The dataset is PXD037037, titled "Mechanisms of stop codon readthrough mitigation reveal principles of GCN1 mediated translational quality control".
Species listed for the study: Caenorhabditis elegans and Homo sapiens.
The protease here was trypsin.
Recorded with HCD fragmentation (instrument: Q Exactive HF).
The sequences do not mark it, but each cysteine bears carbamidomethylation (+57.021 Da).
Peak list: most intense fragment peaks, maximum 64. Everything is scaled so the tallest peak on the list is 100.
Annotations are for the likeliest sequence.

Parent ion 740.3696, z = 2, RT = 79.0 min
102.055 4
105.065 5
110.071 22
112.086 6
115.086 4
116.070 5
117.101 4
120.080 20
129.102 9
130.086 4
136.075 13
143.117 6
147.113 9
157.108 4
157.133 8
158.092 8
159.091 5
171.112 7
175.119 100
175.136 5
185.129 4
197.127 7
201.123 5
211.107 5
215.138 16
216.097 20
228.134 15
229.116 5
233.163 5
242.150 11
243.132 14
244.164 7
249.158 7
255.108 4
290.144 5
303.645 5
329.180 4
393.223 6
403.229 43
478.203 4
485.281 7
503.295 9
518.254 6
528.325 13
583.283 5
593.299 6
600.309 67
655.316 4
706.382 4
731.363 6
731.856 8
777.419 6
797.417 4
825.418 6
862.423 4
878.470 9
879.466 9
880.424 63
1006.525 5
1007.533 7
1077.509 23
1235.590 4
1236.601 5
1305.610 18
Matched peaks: 175.12 = y1, 290.14 = y2, 403.23 = y3, 518.25 = y4, 655.32 = y5, 880.42 = y7, 216.10 = b2, 329.18 = b3, 485.28 = b4, 600.31 = b5, 825.42 = b7, 1077.51 = b9, 1305.61 = b11, 157.11 = y1-H2O, 158.09 = y1-NH3, 583.28 = b5-NH3, 731.36 = prec-H2O^2, 731.86 = prec-NH3^2, 201.12 = int DL-CO, 229.12 = int DL, 242.15 = int QL, 478.20 = int DPQH, 110.07 = immonium H, 112.09 = immonium R-NH3
Sequence: SQLRDPQHDLDR
How sure: near certain
PTMs: none
Elemental formula: C60H98N22O22
Calculated monoisotopic mass: 1478.7226 Da
Matched intensity: 61%
Bond coverage: 9 of 11
Observed mass: 1478.725 Da
Stretches of unproven order: S1-Q2, P6-Q7